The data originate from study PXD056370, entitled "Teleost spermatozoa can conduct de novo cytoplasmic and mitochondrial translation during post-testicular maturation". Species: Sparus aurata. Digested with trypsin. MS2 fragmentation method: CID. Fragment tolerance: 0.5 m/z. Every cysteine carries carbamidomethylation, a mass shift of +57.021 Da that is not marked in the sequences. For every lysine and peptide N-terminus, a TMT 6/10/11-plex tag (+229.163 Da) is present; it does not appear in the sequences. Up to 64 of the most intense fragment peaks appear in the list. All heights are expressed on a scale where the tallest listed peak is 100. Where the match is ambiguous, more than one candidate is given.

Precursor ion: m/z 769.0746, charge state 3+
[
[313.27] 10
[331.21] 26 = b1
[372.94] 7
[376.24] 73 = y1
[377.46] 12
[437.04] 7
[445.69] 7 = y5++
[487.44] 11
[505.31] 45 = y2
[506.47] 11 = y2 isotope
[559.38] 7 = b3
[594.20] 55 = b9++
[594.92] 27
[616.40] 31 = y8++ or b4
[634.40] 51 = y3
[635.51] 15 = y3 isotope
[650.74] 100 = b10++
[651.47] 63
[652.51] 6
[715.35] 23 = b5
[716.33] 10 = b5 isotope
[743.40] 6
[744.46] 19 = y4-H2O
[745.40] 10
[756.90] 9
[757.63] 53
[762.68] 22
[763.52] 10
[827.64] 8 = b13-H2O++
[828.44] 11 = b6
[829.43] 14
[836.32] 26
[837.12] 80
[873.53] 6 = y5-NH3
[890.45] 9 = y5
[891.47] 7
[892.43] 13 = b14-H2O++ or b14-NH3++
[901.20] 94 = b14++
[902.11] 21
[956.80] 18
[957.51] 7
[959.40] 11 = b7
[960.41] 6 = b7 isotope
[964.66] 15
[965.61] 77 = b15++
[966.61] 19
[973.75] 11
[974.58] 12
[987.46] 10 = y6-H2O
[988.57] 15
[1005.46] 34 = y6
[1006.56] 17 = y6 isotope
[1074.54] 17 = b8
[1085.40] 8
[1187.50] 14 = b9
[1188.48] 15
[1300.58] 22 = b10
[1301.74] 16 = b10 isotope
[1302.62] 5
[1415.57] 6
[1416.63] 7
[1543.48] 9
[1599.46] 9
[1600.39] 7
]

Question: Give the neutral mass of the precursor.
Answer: Result 2304.202 Da; calc: (m/z − 1.00728) × 3.

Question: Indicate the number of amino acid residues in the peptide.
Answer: The peptide is 16 residues long.

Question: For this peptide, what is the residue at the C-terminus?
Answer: That is lysine (K).

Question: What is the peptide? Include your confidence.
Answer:
#1 TPMGVIMDLLDQQEEK - almost certain

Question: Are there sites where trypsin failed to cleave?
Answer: No.

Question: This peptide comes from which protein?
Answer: PRA1 family protein (ARL6IP5, A0A671UBX2), residues 232 to 247.

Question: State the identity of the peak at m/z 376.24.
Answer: The ion y1 gives the peak at m/z 376.24; it corresponds to the last residue (K), charge 1+.